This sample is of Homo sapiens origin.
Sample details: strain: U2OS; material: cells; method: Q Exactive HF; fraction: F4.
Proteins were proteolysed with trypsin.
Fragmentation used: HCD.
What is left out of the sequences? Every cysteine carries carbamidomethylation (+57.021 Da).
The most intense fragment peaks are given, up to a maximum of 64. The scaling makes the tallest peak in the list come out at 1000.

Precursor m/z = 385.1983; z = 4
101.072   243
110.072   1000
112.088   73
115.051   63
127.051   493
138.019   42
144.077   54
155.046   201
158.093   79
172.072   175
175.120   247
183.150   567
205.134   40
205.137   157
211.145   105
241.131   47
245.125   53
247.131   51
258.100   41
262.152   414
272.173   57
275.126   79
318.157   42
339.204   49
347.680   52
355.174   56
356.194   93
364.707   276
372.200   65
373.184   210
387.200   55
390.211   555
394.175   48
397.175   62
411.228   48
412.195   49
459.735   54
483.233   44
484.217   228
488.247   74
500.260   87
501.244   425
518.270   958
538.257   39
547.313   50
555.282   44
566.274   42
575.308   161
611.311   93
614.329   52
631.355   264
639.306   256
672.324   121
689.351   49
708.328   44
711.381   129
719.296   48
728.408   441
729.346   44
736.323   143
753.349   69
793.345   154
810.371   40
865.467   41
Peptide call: GNTRPM[Oxidation]HPIQQSR, confident, 99%
Modifications: oxidation on M6 | Elemental formula: C62H104N24O20S | Cleavages seen: 9 of 12 | Organism: Homo sapiens | Measured neutral mass: 1536.764 Da
Fragment matches:
- y_1, 175.120
- y_2, 262.152
- y_3, 390.211
- y_4, 518.270
- y_5, 631.355
- y_6, 728.408
- y_6 2+, 364.707
- y_7, 865.467
- y_9 2+, 555.282
- b_2, 172.072
- b_7, 810.371
- y_1-NH3, 158.093
- y_3-H2O, 372.200
- y_3-NH3, 373.184
- y_4-H2O, 500.260
- y_4-NH3, 501.244
- y_5-NH3, 614.329
- y_6-NH3, 711.381
- y_6-NH3 2+, 356.194
- b_2-NH3, 155.046
- b_4-NH3, 412.195
- b_7-NH3, 793.345
- b_7-NH3 2+, 397.175
- b_10-NH3 2+, 566.274
- a_2, 144.077
- a_3, 245.125
- PI-CO internal, 183.150
- PI internal, 211.145
- PIQ internal, 339.204
- RPM[Oxidation]H internal, 538.257
- immonium Q, 101.072
- immonium H, 110.072
- immonium R-NH3, 112.088